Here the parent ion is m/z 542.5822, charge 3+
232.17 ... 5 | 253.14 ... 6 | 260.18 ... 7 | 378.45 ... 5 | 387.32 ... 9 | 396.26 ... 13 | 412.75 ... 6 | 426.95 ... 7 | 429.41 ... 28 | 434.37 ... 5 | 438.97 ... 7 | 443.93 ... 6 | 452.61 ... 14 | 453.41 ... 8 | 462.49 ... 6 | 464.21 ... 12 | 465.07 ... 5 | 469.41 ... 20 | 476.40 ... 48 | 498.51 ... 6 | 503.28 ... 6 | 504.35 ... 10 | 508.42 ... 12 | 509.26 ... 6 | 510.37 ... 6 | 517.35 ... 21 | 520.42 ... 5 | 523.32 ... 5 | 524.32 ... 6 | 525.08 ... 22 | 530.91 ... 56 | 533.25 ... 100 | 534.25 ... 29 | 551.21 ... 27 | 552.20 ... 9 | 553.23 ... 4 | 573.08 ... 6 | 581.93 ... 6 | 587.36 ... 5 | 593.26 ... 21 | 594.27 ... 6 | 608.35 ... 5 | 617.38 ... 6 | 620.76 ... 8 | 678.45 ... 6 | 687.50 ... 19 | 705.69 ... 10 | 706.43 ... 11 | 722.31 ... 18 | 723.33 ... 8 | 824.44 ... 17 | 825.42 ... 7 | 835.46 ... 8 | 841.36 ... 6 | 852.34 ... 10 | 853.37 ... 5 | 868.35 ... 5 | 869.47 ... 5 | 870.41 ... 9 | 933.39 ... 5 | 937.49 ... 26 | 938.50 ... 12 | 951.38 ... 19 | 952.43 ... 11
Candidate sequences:
1. DHSLHSNLEEAMSR | 99%
Mods: none; Monoisotopic mass: 1624.7264 Da; Share of listed intensity explained: 23%; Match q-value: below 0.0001
Peak identities: y4 = 464.21, y5 = 593.26, y6 = 722.31, y7 = 835.46, y10++ = 587.36, y12++ = 687.50, y13+++ = 504.35, b2 = 253.14, b7++ = 396.26, b9++ = 517.35, b10++ = 581.93, b11++ = 617.38, b7-H2O++ = 387.32, b9-H2O++ = 508.42, y4 iso1 = 465.07, y5 iso1 = 594.27, y6 iso1 = 723.33

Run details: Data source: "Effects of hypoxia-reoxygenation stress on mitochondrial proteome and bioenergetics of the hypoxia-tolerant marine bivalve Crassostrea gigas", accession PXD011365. organism=Magallana gigas. The sample was digested using trypsin. Fragment m/z values are accurate only to about 0.5.